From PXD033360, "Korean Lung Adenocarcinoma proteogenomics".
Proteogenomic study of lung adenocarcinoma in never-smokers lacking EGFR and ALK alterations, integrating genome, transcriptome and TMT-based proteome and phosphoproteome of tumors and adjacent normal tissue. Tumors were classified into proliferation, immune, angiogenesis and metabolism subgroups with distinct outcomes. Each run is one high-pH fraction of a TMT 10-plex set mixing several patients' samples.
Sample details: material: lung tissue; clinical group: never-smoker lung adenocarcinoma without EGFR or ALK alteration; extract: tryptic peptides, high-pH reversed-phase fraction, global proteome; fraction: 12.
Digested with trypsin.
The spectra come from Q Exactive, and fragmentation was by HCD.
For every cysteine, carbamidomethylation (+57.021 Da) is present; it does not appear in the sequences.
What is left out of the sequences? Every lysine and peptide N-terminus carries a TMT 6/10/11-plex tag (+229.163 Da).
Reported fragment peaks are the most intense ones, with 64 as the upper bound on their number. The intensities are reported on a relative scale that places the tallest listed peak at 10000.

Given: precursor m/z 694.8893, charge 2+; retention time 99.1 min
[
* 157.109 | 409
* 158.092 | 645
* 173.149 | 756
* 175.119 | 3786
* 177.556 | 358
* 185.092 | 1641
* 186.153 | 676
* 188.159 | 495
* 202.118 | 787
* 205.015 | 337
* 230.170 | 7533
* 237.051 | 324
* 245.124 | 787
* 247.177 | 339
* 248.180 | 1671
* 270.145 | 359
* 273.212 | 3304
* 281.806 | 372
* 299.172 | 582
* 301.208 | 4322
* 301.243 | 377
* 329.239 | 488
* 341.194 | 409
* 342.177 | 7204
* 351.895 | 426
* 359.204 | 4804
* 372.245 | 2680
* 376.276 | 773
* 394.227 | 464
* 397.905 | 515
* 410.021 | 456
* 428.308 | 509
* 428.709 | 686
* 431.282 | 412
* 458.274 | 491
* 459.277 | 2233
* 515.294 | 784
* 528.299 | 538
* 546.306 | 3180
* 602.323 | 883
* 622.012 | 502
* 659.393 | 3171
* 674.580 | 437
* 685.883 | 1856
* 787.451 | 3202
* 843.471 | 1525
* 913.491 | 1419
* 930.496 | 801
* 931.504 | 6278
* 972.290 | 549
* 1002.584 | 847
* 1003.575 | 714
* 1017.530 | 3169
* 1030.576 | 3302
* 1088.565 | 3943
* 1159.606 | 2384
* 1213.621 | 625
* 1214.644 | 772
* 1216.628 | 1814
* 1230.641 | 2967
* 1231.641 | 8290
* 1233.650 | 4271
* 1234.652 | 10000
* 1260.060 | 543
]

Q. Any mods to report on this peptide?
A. None to report.

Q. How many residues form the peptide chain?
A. 12 amino acid residues.

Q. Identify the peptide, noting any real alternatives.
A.
  AASSLQSGVPSR - 99%

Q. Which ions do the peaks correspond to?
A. 157.109 [y1-H2O], 158.092 [y1-NH3], 175.119 [y1], 185.092 [internal PS], 230.170 [whole tag], 245.124 [y2-NH3], 273.212 [a1], 301.208 [b1], 341.194 [y3-H2O], 342.177 [y3-NH3], 359.204 [y3], 372.245 [b2], 431.282 [a3], 458.274 [y4], 459.277 [b3], 515.294 [y5], 528.299 [b4-H2O], 546.306 [b4], 602.323 [y6], 659.393 [b5], 685.883 [precursor-H2O^2], 787.451 [b6], 843.471 [y8], 913.491 [b8-H2O], 930.496 [y9], 931.504 [b8], 1002.584 [a9], 1017.530 [y10], 1030.576 [b9], 1088.565 [y11], 1214.644 [b11]

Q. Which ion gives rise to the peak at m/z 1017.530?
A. What appears at m/z 1017.530 is y10, namely the last 10 residues (SSLQSGVPSR), charge 1+.

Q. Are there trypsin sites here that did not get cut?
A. None were missed.

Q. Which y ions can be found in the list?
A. y1, y3, y4, y5, y6, y8, y9, y10 and y11.

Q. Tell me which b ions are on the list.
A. b1, b2, b3, b4, b5, b6, b8, b9 and b11.